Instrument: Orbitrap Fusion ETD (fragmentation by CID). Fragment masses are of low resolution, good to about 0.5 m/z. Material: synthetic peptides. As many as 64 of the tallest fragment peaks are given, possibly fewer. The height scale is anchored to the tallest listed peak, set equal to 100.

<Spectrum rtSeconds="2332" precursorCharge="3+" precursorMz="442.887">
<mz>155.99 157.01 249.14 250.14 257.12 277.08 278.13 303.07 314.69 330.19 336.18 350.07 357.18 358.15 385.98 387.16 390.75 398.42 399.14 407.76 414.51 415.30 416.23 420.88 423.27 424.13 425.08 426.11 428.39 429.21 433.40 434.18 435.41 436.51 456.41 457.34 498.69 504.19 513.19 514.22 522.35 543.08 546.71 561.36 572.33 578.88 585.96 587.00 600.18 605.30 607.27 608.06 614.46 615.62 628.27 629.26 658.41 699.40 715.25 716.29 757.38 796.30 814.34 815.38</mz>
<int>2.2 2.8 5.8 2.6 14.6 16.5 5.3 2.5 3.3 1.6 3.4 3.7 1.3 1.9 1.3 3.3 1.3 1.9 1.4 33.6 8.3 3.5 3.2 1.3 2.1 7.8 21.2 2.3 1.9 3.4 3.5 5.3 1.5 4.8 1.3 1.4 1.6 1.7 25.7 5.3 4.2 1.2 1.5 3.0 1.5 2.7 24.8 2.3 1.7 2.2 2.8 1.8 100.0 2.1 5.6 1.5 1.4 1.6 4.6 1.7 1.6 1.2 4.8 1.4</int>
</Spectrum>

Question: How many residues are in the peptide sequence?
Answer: 11 amino acid residues.

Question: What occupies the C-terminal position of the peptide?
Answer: Histidine (H).

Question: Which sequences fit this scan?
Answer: VGYHLEDPLFH
Confidence in the match: 99%

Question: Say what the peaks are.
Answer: [(155.99, "y1"), (303.07, "y2"), (513.19, "y4"), (257.12, "y4^2"), (628.27, "y5"), (314.69, "y5^2"), (585.96, "y9^2"), (614.46, "y10^2"), (157.01, "b2"), (814.34, "b7"), (407.76, "b7^2"), (277.08, "b5-H2O^2 or b5-NH3^2"), (514.22, "y4+i"), (629.26, "y5+i"), (815.38, "b7+i")]